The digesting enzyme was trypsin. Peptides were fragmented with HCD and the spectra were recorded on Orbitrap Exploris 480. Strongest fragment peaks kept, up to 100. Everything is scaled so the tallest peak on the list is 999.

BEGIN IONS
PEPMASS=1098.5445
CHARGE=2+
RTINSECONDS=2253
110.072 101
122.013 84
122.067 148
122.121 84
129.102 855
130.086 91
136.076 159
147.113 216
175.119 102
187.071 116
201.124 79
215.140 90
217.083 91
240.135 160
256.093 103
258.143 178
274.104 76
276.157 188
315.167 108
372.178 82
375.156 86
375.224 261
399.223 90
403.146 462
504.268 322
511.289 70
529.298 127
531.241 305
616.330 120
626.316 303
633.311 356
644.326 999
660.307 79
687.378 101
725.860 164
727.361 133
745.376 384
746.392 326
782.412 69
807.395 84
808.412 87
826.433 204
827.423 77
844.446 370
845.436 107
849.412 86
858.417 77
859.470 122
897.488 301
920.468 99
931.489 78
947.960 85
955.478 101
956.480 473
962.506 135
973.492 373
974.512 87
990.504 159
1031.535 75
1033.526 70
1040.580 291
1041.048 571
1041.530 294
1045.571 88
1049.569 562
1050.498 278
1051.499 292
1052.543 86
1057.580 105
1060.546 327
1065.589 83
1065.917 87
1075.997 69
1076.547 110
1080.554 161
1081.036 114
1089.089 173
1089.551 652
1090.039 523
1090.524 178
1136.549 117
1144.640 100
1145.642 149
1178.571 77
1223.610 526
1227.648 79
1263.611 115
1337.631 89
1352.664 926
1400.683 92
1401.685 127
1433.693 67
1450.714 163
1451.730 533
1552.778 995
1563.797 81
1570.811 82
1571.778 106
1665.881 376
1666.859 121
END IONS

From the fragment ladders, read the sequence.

With a charge of 2+, the precursor at m/z 1098.5445 amounts to 2195.074 Da as a neutral molecule.

y series, C-terminal end first, starting from the mass of water plus a proton (19.018):
y1 147.113: +128.095 = K
y2 276.157: +129.044 = E
y3 375.224: +99.067 = V
y4 504.268: +129.044 = E
y5 633.311: +129.043 = E
y6 746.392: +113.081 = L/I
y7 859.470: +113.078 = L/I
y9 1060.546: +201.076 = tentatively N + S, order unknown
y10 1223.610: +163.064 = Y
y11 1352.664: +129.054 = E
y12 1451.730: +99.066 = V
y13 1552.778: +101.048 = T
y14 1665.881: +113.103 = L/I
Last y ion to whole peptide (MH+): 530.20 = a stretch of undetermined residues

Stepping through the b ions from the N-terminus, beginning from a proton (1.007):
b2 217.083: +216.076 = tentatively C + L/I, or D + T, or E + S, order unknown
b3 274.104: +57.021 = G
b4 403.146: +129.042 = E
b5 531.241: +128.095 = K
b6 644.326: +113.085 = L/I
b7 745.376: +101.050 = T
b8 844.446: +99.070 = V
b9 973.492: +129.046 = E
b10 1136.549: +163.057 = Y
b12 1337.631: +201.082 = tentatively N + S, order unknown
b13 1450.714: +113.083 = L/I
b14 1563.797: +113.083 = L/I

Sequence with mass gaps: [gap 216.076]GEKLTVEY[gap 201.082]LLEEVEK. I and L are not distinguished.

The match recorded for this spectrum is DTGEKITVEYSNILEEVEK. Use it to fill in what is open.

DT accounts for the 216.076 gap (calc. 216.075).
SN accounts for the 201.082 gap (calc. 201.075).
The peptide's calculated mass is 2195.085 Da.

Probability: 90%
Ion assignments: 129.102 (y1-H2O), 130.086 (y1-NH3), 136.076 (immonium Y), 147.113 (y1), 187.071 (int(GE)), 201.124 (int(TV)), 215.140 (int(IT)), 217.083 (b2), 256.093 (b3-H2O), 258.143 (y2-H2O), 274.104 (b3), 276.157 (y2), 315.167 (int(GEK)), 372.178 (int(LEE)), 375.224 (y3), 403.146 (b4), 504.268 (y4), 531.241 (b5), 616.330 (a6), 626.316 (b6-H2O), 633.311 (y5), 644.326 (b6), 660.307 (b12-H2O++), 725.860 (b13++), 727.361 (b7-H2O), 745.376 (b7), 746.392 (y6), 782.412 (b14++), 826.433 (b8-H2O), 827.423 (b8-NH3), 844.446 (b8), 859.470 (y7), 897.488 (y15++), 955.478 (b9-H2O), 973.492 (b9), 990.504 (y17++), 1041.048 (y18++), 1060.546 (y9), 1089.551 (parent-H2O++), 1090.039 (parent-NH3++), 1136.549 (b10), 1223.610 (y10), 1337.631 (b12), 1352.664 (y11), 1433.693 (b13-NH3), 1450.714 (b13), 1451.730 (y12), 1552.778 (y13), 1563.797 (b14), 1665.881 (y14)